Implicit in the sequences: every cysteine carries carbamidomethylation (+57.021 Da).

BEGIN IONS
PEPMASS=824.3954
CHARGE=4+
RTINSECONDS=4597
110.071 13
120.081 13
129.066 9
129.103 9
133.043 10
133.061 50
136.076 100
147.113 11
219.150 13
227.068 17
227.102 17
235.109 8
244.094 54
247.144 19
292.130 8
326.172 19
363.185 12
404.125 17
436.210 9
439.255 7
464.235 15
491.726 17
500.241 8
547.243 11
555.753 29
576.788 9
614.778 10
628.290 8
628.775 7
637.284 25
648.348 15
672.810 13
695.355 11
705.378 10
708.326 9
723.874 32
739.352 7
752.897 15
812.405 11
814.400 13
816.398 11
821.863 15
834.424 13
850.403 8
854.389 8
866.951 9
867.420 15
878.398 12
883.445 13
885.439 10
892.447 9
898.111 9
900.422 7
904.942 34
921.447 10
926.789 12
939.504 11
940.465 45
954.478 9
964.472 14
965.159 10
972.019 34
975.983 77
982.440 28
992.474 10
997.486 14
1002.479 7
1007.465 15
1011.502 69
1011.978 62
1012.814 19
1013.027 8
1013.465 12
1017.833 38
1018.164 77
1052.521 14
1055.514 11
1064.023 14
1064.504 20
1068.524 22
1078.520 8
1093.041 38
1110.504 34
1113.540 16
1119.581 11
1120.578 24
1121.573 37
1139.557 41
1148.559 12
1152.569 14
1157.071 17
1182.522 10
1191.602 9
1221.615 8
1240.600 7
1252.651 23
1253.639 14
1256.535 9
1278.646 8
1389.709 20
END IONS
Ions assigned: immonium Y (136.076), y17^2 (975.983), y26^3 M+1 (1018.164), y18^2 (1011.502), b2 (244.094), y16^2 (940.465), y10 (1139.557), y19^2 (1093.041), y26^3 (1017.833), b9 (1110.504), y15^2 (904.942), b9^2 (555.753), b8 (982.440), b10^2 (637.284), y11 (1252.651), y9 (1068.524), y12 (1389.709), y20^2 (1157.071), b8^2 (491.726), b2-NH3 (227.068), b3 (404.125), y4 (464.235), y8 (997.486), y25^3 (964.472), y7 (834.424), b11^2 (672.810), y21^3 (814.400), immonium H (110.071), y20-NH3^2 (1148.559), y24^3 (926.789), b17-NH3^2 (1013.465), y3 (363.185), y12^2 (695.355), b9-NH3^2 (547.243), y7-H2O (816.398), y1 (147.113), y6 (705.378), immonium C(cam) (133.043), b12^2 (708.326), b10-NH3 (1256.535), y1-H2O (129.103), b7 (854.389), b10-H2O^2 (628.290), b18^2 (1078.520), internal-YA (235.109), internal-QY (292.130), y18-H2O^2 (1002.479), b10-NH3^2 (628.775)
Peptide: DQCLSHLQQYAAAYQQHLAAYEQLTSEK (confident)
Calculated monoisotopic mass: 3293.5411 Da
Precursor mass error: +3.4 ppm
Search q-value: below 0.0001
Protein match: Golgin subfamily A member 2 (Golga2, Q921M4)
Protein positions: 613-640
Measured neutral mass: 3293.552 Da
Stretches of unproven order: D1-Q2, S5-L7, Y14-Q16, Q23-L24, S26-E27

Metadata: The origin of the sample is Mus musculus. The sample: material: primary myoblasts; genotype: floxed control (Tnf flox); time: 2 days differentiation; extract: nuclear protein fraction. Proteins were proteolysed with trypsin. Measured on Orbitrap Exploris 480 (HCD).